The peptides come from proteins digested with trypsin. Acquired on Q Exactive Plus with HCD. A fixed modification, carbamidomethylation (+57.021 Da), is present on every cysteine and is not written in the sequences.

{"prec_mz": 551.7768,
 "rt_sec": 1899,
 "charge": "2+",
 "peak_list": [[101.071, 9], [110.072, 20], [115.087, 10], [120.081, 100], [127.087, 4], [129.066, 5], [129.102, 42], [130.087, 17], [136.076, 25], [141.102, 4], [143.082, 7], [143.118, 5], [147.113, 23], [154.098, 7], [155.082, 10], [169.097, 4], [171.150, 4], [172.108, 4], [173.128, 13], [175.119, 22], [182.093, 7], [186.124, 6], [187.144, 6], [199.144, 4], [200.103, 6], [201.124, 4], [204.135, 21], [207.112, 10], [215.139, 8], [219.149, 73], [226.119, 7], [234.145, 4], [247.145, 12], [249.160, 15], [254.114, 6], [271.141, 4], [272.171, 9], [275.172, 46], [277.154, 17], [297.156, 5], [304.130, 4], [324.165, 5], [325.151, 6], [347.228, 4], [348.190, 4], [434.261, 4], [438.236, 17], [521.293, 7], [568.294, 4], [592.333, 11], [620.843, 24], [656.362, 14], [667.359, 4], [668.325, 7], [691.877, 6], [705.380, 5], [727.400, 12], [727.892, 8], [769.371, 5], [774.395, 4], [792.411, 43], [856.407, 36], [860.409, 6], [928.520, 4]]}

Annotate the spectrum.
{"120.081": "immonium F", "129.102": "y1-H2O", "130.087": "y1-NH3", "147.113": "y1", "219.149": "a2", "247.145": "b2", "347.228": "y3", "434.261": "y4", "521.293": "y5", "668.325": "y6", "705.380": "y7-CH4SO", "769.371": "y7", "792.411": "y8-CH4SO", "856.407": "y8"}

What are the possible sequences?
FVSTM[+15.9949]SSSIK (99%)

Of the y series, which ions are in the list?
y1, y3, y4, y5, y6, y7 and y8.

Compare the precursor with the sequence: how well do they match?
Theoretical m/z 551.7761; mass error +1.3 ppm.

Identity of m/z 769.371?
Identity of m/z 769.371: y7 - the last 7 residues (TMSSSIK), charge 1+.